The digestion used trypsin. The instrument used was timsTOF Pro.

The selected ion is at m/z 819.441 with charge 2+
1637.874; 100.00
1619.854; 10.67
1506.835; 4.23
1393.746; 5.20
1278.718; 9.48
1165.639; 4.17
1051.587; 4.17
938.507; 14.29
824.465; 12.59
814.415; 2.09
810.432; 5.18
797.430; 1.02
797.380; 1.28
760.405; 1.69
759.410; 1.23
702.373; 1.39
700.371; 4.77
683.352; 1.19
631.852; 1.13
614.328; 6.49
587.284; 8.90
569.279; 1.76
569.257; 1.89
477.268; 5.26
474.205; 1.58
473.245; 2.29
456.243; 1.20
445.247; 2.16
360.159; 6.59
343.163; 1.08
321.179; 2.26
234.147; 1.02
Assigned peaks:
y2 +SK	234.147
y3 +S	321.179
y5 +GV	477.268
y6 +H	614.328
y8 +PI	824.465
y9 +N	938.507
y10 +I	1051.587
y11 +N	1165.639
y12 +L	1278.718
y13 +D	1393.746
y14 +L	1506.835
b3 +MLD	360.159
b4 +L	473.245
b5 +N	587.284
b6 +I	700.371
b7 +N	814.415
b5-H2O	569.279
b6-NH3	683.352
a4	445.247
prec-H2O^2+	810.432
prec	1637.874
int DLN	343.163
Sequence: MLDLNINPIHGVSSK
Assignment confidence: high
Formula: C71H120N20O22S | Calculated monoisotopic mass: 1636.8607 Da | Matched intensity: 90% | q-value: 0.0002 | Residues the ladder does not order: P8-I9, G11-V12, S14-K15